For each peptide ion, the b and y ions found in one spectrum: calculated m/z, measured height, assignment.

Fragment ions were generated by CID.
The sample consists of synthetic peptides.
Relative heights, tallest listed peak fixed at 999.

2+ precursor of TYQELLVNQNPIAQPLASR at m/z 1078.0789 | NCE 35
333.188	30	y3
393.177	10	b3
522.219	20	b4
543.325	999	y5
635.304	60	b5
654.855	90	y12++
671.383	430	y6
742.421	380	y7
748.388	180	b6
817.473	20	y15++
847.456	280	b7
855.505	40	y8
881.994	20	y16++
946.023	70	y17++
952.557	819	y9
961.499	80	b8
1027.555	20	y18++
1066.600	340	y10
1089.557	110	b9
1194.659	190	y11
1203.600	390	b10
1308.702	759	y12
1407.770	280	y13
1413.737	150	b12
1484.774	270	b13
1520.854	110	y14
1612.833	699	b14
1633.938	30	y15
1822.970	60	b16
1894.007	80	b17
1981.039	60	b18

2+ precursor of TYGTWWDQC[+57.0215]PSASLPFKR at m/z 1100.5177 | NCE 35
501.790	30	y9++
547.335	509	y4
581.805	50	y10++
645.835	100	y11++
660.419	140	y5
703.348	70	y12++
747.451	230	y6
795.346	30	b6
796.388	150	y13++
818.488	110	y7
889.428	300	y14++
905.520	70	y8
910.373	260	b7
939.951	120	y15++
968.462	430	y16++
1002.573	949	y9
1013.462	50	b17++
1038.432	290	b8
1049.994	230	y17++
1162.604	579	y10
1198.462	60	b9
1290.662	999	y11
1295.515	50	b10
1405.689	490	y12
1453.584	30	b12
1540.616	80	b13
1591.769	290	y13
1653.700	50	b14
1777.848	30	y14

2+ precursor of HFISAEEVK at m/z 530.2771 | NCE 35
246.181	160	y2
285.135	490	b2
375.224	30	y3
398.219	80	b3
485.251	20	b4
504.266	10	y4
556.288	20	b5
575.304	30	y5
662.336	270	y6
685.330	80	b6
775.420	999	y7
814.373	420	b7
913.441	130	b8
922.488	430	y8

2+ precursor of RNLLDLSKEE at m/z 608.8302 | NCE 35
271.151	10	b2
277.103	30	y2
384.235	40	b3
405.198	130	y3
406.735	10	b7++
470.782	60	b8++
492.230	110	y4
497.319	160	b4
535.304	999	b9++
612.346	190	b5
720.341	50	y6
725.430	410	b6
812.462	549	b7
833.425	20	y7
940.557	450	b8
1060.552	10	y9
1069.600	110	b9

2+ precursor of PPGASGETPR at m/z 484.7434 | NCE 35
175.119	10	y1
195.113	10	b2
272.172	20	y2
323.171	30	b4
373.219	80	y3
410.203	20	b5
436.217	999	y9++
467.225	10	b6
502.262	20	y4
559.283	70	y5
596.267	60	b7
646.315	100	y6
697.315	30	b8
717.353	50	y7
774.374	150	y8
871.427	160	y9

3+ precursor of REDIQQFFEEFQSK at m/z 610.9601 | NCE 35
234.145	240	y2
257.635	30	b4++
286.151	30	b2
321.664	180	b5++
362.203	120	y3
384.182	60	y6++
385.693	170	b6++
401.178	60	b3
457.716	250	y7++
459.227	829	b7++
509.272	270	y4
514.262	260	b4
531.251	250	y8++
532.762	500	b8++
595.280	250	y9++
597.283	310	b9++
638.314	340	y5
642.321	250	b5
659.309	50	y10++
661.804	480	b10++
715.851	20	y11++
735.338	390	b11++
767.357	629	y6
770.379	400	b6
773.365	30	y12++
799.368	999	b12++
837.886	10	y13++
842.884	280	b13++
914.425	559	y7
917.448	240	b7
1061.494	140	y8
1064.516	40	b8
1189.552	40	y9
1322.601	20	b10

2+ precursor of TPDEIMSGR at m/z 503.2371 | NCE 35
175.119	20	y1
199.108	120	b2
232.140	50	y2
314.135	100	b3
319.172	230	y3
404.187	20	y7++
443.177	250	b4
450.213	679	y4
452.713	999	y8++
556.261	170	b5
563.297	490	y5
687.302	50	b6
692.340	210	y6
774.334	10	b7
807.367	490	y7
904.419	40	y8

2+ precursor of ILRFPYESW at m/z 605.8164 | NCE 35
205.097	310	y1
227.175	40	b2
292.129	629	y2
383.277	190	b3
421.172	30	y3
460.255	80	b7++
492.732	10	y7++
503.771	450	b8++
530.345	170	b4
549.274	70	y8++
584.235	150	y4
627.398	30	b5
681.288	140	y5
790.461	180	b6
828.356	180	y6
919.504	999	b7
984.457	160	y7
1006.536	759	b8
1097.542	30	y8